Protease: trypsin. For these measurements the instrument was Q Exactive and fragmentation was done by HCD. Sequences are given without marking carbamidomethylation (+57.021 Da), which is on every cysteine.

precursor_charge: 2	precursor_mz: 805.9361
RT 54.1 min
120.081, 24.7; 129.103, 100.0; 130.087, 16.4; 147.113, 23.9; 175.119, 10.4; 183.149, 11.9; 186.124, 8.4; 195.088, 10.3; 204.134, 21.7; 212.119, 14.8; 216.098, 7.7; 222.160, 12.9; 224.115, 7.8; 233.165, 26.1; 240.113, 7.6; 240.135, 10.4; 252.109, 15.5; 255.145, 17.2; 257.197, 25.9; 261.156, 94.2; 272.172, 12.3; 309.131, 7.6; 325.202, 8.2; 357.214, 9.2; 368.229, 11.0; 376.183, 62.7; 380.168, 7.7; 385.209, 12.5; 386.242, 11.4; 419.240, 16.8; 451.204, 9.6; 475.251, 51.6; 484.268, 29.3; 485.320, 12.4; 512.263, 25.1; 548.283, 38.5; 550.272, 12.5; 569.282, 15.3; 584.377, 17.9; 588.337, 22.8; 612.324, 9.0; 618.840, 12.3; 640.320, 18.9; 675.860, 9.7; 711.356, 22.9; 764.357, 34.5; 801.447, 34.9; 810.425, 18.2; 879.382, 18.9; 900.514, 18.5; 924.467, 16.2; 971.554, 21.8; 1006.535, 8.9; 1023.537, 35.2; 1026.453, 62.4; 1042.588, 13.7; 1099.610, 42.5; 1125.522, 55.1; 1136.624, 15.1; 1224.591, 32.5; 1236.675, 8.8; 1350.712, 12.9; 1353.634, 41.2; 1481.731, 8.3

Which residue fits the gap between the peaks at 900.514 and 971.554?
A difference of 71.040 is observed; it matches alanine (A), residue mass 71.037.

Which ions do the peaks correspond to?
y_1 (147.11), y_2 (204.13), y_4 (376.18), y_5 (475.25), y_6 (588.34), y_9 (801.45), y_10 (900.51), y_11 (971.55), y_12 (1042.59), y_13 (1099.61), y_14 (1236.68), y_14 2+ (618.84), b_2 (261.16), b_5 (512.26), b_6 (569.28), b_7 (640.32), b_8 (711.36), b_9 (810.43), b_11 (924.47), b_12 (1023.54), b_13 (1136.62), b_15 (1350.71), b_15 2+ (675.86), y_1-H2O (129.10), y_1-NH3 (130.09), y_2-H2O (186.12), a_2 (233.17), a_5 (484.27), a_7 (612.32), internal GH (195.09), internal GGH (252.11), internal GGHG (309.13), internal IVDG (385.21), F immonium (120.08)

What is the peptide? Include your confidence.
FIGGHGAAVGGVIVDGGK (confidence 0.99)

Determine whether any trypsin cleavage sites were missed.
No, none.

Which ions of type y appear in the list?
y1, y2, y4, y5, y6, y9, y10, y11, y12, y13 and y14.

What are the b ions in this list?
b2, b5, b6, b7, b8, b9, b11, b12, b13 and b15.